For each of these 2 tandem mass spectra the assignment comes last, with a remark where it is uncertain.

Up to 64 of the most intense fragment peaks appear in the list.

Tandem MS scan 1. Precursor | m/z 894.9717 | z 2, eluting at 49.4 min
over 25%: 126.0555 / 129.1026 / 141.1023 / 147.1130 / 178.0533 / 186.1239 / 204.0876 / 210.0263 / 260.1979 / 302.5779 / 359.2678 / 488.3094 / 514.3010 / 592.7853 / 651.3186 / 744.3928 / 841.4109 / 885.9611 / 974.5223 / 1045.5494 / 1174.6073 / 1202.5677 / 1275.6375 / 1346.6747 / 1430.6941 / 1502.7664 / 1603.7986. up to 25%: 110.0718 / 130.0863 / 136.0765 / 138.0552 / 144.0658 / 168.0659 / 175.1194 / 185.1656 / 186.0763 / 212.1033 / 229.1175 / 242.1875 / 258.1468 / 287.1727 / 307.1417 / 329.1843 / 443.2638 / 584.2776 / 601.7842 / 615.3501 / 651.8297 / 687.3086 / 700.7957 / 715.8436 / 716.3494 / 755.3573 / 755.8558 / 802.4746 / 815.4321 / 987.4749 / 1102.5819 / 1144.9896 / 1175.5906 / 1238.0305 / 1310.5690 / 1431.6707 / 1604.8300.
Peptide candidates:
#1 [+57.0215]-KTGVATEAGDTNVEVLK (70%)
#2 K[+57.0215]TGVATEAGDTNVEVLK (20%)
Positional isomers that this scan does not fully resolve.
Peak labels (best match): 147.1130 -> y1+; 260.1979 -> y2+; 359.2678 -> y3+; 488.3094 -> y4+; 802.4746 -> y7+; 974.5223 -> y9+; 1045.5494 -> y10+; 1174.6073 -> y11+; 1275.6375 -> y12+; 1346.6747 -> y13+; 1502.7664 -> y15+; 1603.7986 -> y16+; 186.1239 -> b1+; 287.1727 -> b2+; 443.2638 -> b4+; 514.3010 -> b5+; 615.3501 -> b6+; 744.3928 -> b7+; 815.4321 -> b8+; 987.4749 -> b10+; 1202.5677 -> b12+; 601.7842 -> b12++; 651.3186 -> b13++; 1430.6941 -> b14+; 715.8436 -> b14++; 129.1026 -> y1-H2O+; 130.0863 -> y1-NH3+; 242.1875 -> y2-H2O+; 592.7853 -> b12-H2O++; 885.9611 -> prec-H2O++; 229.1175 -> int. VE; 258.1468 -> int. TGV; 329.1843 -> int. TGVA; 716.3494 -> b14++ iso1

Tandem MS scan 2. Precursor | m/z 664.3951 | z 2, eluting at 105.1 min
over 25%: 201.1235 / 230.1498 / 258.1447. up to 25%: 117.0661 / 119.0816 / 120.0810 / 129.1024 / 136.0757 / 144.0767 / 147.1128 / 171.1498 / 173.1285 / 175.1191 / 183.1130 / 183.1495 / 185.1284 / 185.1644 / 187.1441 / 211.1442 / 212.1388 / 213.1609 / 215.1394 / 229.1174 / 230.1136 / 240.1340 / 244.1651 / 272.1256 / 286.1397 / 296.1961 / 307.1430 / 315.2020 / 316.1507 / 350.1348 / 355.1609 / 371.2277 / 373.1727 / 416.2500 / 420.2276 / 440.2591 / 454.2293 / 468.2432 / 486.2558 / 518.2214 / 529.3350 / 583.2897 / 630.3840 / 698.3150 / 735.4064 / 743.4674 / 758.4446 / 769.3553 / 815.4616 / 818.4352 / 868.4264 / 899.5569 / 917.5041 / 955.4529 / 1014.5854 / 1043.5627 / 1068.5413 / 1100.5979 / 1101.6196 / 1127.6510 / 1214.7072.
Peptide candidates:
#1 LSLDGVLTITAPK (75%)
Peak labels: 147.1128 -> y1+; 244.1651 -> y2+; 315.2020 -> y3+; 416.2500 -> y4+; 529.3350 -> y5+; 630.3840 -> y6+; 743.4674 -> y7+; 899.5569 -> y9+; 1014.5854 -> y10+; 1214.7072 -> y12+; 201.1235 -> b2+; 486.2558 -> b5+; 129.1024 -> y1-H2O+; 183.1130 -> b2-H2O+; 296.1961 -> b3-H2O+; 468.2432 -> b5-H2O+; 173.1285 -> a2+; 272.1256 -> int. DGV; 286.1397 -> int. LDG; 316.1507 -> int. SLD; 371.2277 -> int. GVLT; 373.1727 -> int. SLDG

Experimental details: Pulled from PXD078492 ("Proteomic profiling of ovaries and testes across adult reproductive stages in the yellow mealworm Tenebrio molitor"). Sampled organism(s): Tenebrio molitor. Recorded for this sample: material: ovary; time: 1 days post-eclosion. Protein digestion was performed with trypsin. Setup: Q Exactive HF, HCD.